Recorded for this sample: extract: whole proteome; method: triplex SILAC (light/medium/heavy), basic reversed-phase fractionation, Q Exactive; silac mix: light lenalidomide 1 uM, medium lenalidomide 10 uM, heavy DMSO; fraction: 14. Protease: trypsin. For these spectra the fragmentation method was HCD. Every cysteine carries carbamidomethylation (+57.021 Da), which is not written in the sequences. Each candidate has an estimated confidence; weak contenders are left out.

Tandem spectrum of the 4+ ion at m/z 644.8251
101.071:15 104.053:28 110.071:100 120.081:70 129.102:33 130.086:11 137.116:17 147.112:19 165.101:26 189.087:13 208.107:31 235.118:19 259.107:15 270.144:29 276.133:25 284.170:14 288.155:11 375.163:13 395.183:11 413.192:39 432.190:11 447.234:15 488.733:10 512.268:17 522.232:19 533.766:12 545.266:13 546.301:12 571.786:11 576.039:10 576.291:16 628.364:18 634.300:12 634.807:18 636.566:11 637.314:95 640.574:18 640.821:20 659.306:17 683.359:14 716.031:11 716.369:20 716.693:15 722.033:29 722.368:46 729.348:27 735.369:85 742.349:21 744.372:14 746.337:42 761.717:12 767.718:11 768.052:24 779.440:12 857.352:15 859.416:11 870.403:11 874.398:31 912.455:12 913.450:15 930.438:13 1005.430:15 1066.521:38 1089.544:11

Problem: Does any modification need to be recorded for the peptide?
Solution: None.

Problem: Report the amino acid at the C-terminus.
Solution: Lysine (K).

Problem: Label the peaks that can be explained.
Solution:
147.112 → y1 +K
284.170 → y2 +H
447.234 → y3 +Y
546.301 → y4 +V
683.359 → y5 +H
744.372 → y12^2
722.033 → y18^3
767.718 → y19^3 +H
576.039 → y19^4
276.133 → b2 +FQ
413.192 → b3 +H
432.190 → b7^2
488.733 → b8^2 +L
1089.544 → b9 +L
129.102 → y1-H2O
130.086 → y1-NH3
735.369 → y12-H2O^2
259.107 → b2-NH3
395.183 → b3-H2O
235.118 → int(HP)
101.071 → Imm-Q
110.071 → Imm-H
120.081 → Imm-F
576.291 → y19^4 iso1
722.368 → y18^3 iso1
768.052 → y19^3 iso1

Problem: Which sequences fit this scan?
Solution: FQHPSHELLKENGFTQHVYHK
Probability: 0.99
Alternative assignments: nothing close